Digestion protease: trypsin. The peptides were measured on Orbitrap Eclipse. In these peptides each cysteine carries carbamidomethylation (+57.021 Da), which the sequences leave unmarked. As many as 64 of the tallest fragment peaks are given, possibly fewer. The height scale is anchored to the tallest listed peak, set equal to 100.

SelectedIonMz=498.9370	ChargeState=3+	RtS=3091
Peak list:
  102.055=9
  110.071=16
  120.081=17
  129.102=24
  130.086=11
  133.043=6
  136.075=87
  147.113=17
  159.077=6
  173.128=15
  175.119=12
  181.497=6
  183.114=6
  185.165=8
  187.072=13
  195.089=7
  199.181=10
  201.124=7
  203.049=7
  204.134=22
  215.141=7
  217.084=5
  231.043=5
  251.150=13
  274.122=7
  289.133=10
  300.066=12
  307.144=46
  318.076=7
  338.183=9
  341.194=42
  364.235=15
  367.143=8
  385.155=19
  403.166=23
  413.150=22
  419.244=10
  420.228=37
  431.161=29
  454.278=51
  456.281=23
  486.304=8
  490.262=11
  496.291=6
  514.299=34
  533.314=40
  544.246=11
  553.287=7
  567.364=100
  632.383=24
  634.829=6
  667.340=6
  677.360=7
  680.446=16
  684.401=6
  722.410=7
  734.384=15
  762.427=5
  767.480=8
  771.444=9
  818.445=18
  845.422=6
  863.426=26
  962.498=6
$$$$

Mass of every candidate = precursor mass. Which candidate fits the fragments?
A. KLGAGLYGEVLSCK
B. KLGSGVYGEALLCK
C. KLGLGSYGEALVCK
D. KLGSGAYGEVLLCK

Answer: D
Matched b and y ions stand at 2 for A, 6 for B, 2 for C and 11 for D.

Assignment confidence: very high
Identified fragments: immonium E at 102.055; y_1-H2O at 129.102; y_1-NH3 at 130.086; immonium C(cam) at 133.043; immonium Y at 136.075; y_1 at 147.113; y_2-H2O at 289.133; y_2 at 307.144; y_3 at 420.228; a_6 at 486.304; b_6-H2O at 496.291; b_6 at 514.299; y_4 at 533.314; y_5 at 632.383; b_7 at 677.360; b_8 at 734.384; y_7 at 818.445; b_9-H2O at 845.422; b_9 at 863.426; b_10 at 962.498